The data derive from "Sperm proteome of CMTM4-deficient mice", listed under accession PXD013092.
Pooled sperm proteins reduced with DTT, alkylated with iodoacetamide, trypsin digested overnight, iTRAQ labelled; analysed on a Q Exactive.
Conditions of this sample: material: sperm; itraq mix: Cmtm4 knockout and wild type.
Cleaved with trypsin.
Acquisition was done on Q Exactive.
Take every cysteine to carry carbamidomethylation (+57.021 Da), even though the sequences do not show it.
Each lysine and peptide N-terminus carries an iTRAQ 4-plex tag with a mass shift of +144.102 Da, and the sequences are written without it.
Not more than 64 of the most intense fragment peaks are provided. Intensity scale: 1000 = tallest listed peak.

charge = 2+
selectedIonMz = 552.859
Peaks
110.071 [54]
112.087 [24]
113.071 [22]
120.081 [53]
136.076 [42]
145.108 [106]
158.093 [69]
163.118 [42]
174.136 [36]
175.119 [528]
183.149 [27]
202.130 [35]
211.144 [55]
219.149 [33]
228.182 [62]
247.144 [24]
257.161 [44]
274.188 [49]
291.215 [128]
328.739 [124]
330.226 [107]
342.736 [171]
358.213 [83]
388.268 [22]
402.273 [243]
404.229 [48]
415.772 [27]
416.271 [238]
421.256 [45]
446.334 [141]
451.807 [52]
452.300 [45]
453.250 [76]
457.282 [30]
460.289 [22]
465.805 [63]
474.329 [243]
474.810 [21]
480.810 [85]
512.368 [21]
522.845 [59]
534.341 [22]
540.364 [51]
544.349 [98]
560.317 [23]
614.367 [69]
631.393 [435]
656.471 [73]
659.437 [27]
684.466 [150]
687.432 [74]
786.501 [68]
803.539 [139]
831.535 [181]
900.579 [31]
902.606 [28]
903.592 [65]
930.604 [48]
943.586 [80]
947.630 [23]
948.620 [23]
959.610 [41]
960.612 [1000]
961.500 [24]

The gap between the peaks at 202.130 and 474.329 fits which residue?
Between the peaks lies a gap of 272.199, matching lysine (K) with an iTRAQ 4-plex tag, for which the residue mass is 272.197.

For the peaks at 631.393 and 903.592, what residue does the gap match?
For a gap of 272.199, the match is lysine (K) with an iTRAQ 4-plex tag, with residue mass 272.197.

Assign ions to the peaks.
175.12 = y1 +R | 274.19 = y2 +V | 421.26 = y3 +F | 534.34 = y4 +L | 631.39 = y5 +P | 903.59 = y6 +K | 452.30 = y6^2+ | 202.13 = b1 +G | 474.33 = b2 +K | 684.47 = b4 +PL | 342.74 = b4^2+ | 831.54 = b5 +F | 416.27 = b5^2+ | 930.60 = b6 +V | 465.81 = b6^2+ | 158.09 = y1-17 | 257.16 = y2-17 | 404.23 = y3-17 | 614.37 = y5-17 | 174.14 = a1 | 446.33 = a2 | 656.47 = a4 | 803.54 = a5 | 902.61 = a6 | 544.35 = parent-17^2+ | 183.15 = int PL-28 | 211.14 = int PL | 219.15 = int FV-28 | 247.14 = int FV | 358.21 = int PLF | 457.28 = int PLFV | 112.09 = immonium R-17 | 120.08 = immonium F | 145.11 = cleaved tag

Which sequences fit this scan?
GKPLFVR
Reliability: high, 99%

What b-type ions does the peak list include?
b1, b2, b4, b5 and b6.

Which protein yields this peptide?
Cytochrome b-c1 complex subunit Rieske, mitochondrial (Uqcrfs1, Q9CR68), residues 171 to 177.

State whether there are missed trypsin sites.
There are none.